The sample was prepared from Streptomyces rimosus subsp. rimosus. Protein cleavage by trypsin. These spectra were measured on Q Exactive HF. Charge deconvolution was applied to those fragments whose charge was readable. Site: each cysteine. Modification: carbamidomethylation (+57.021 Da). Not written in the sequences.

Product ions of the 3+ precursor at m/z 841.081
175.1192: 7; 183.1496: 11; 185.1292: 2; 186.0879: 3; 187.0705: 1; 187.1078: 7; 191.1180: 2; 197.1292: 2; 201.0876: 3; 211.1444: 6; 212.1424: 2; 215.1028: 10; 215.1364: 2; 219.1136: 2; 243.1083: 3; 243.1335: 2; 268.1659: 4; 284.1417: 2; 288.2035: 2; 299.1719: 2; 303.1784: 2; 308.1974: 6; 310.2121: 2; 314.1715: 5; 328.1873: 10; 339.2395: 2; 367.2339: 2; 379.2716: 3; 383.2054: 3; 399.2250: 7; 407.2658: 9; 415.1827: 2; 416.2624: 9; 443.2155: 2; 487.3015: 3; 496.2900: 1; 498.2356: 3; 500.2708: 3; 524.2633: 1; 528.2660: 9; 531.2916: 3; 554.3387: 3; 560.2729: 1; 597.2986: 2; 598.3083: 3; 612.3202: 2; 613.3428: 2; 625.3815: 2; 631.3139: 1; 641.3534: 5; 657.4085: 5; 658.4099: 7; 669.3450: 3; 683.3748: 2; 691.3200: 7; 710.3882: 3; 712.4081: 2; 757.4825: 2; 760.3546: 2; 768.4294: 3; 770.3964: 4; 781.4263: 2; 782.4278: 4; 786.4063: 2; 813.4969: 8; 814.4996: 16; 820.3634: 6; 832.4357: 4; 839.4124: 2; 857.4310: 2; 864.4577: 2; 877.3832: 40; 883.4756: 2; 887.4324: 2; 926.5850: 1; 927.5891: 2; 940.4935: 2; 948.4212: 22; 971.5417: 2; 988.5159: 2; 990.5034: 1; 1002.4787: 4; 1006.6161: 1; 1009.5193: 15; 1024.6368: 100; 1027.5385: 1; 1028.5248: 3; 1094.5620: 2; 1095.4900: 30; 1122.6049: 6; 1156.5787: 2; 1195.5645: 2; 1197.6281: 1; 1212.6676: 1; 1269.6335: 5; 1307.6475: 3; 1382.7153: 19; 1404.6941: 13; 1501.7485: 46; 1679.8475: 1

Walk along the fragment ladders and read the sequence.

The precursor has m/z 841.081 and charge 3+, which gives a neutral mass of 2520.221 Da.

From the C-terminus, the y series, with water plus one proton (19.018) as its origin:
y1 175.1192: +156.1014 = R
y2 288.2035: +113.0843 = L/I
y3 416.2624: +128.0589 = Q
y4 531.2916: +115.0292 = D
y5 691.3200: +160.0284 = C(+57.02)
y6 820.3634: +129.0434 = E
y7 877.3832: +57.0198 = G
y8 948.4212: +71.0380 = A
y9 1095.4900: +147.0688 = F
y11 1307.6475: +212.1575 = possibly L/I + V (order not shown)
y12 1404.6941: +97.0466 = P
y13 1501.7485: +97.0544 = P
Going from the last y ion to the whole peptide (MH+): 1019.48 = a gap of unknown composition

Here is the b series, read from the N-terminus and starting from a proton (1.007):
b2 215.1028: +214.0955 = possibly D + V (order not shown)
b3 328.1873: +113.0845 = L/I
b4 399.2250: +71.0377 = A
b5 528.2660: +129.0410 = E
b6 641.3534: +113.0874 = L/I
b7 770.3964: +129.0430 = E
b8 857.4310: +87.0346 = S

Between the cleavages of b 857.4310 and y 1501.7485, by the precursor mass: 163.06 = Y

Result: <gap 214.0955>LAELESYPP<gap 212.1575>FAGECDQLR, incomplete where a mass is shown. Leu and Ile weigh the same, so both are written L.

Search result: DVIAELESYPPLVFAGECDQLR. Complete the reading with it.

214.0955: DV, 214.095 by calculation
212.1575: LV, 212.152 by calculation
Calculated mass 2520.221 Da; observed 2520.221 Da.

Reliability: 99%
Assigned peaks:
175.1192	y1
183.1496	internal PL-CO
185.1292	internal IA
187.0705	internal GE
187.1078	a2
191.1180	internal FA-CO
201.0876	internal AE
211.1444	internal PL
215.1028	b2
219.1136	internal FA
243.1335	internal EL
288.2035	y2
308.1974	internal PPL
310.2121	internal PLV
314.1715	internal IAE
328.1873	b3
399.2250	b4
407.2658	internal PPLV
416.2624	y3
443.2155	internal AELE
500.2708	a5
528.2660	b5
531.2916	y4
554.3387	internal PPLVF
641.3534	b6
691.3200	y5
770.3964	b7
820.3634	y6
839.4124	b8-H2O
857.4310	b8
877.3832	y7
948.4212	y8
1002.4787	b9-H2O
1095.4900	y9
1307.6475	y11
1404.6941	y12
1501.7485	y13